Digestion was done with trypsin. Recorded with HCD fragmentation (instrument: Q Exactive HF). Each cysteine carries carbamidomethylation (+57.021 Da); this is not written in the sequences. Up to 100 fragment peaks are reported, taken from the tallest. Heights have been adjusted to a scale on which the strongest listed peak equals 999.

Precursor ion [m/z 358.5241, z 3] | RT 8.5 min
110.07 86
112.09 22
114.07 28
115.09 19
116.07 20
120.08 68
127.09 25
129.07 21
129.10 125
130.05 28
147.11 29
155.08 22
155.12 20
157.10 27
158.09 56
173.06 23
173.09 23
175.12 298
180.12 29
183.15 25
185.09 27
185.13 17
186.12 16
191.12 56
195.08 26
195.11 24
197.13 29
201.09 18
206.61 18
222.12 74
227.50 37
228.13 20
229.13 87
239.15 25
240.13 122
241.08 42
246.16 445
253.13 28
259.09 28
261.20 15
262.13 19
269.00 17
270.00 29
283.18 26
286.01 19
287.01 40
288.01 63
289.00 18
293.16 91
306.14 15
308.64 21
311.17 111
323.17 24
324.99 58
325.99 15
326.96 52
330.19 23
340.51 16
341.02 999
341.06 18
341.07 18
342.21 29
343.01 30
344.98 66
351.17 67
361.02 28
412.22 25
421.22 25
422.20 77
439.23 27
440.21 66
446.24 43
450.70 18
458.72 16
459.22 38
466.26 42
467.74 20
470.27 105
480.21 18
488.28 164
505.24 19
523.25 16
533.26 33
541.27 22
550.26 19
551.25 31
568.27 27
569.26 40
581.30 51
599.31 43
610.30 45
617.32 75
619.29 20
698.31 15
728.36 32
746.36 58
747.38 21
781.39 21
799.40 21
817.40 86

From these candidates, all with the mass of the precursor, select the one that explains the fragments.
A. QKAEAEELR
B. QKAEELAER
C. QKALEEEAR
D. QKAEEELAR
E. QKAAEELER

D, peptide QKAEEELAR. Counting the matched b and y ions gives 4 for A, 5 for B, 4 for C, 7 for D and 3 for E.

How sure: firm, 99%
What each peak is:
ion	m/z
Imm-R-17	112.09
b2-18^2+	120.08
y1-17	158.09
y1	175.12
y3^2+	180.12
y2-17	229.13
b2-18	239.15
b2-17	240.13
y2	246.16
b3-17	311.17
y3-17	342.21
b4-18	439.23
b4-17	440.21
y4-18	470.27
y4	488.28
b5-18	568.27
b5-17	569.26
y5-18	599.31
y5	617.32
y6-18	728.36
y6	746.36
y7-18	799.40
y7	817.40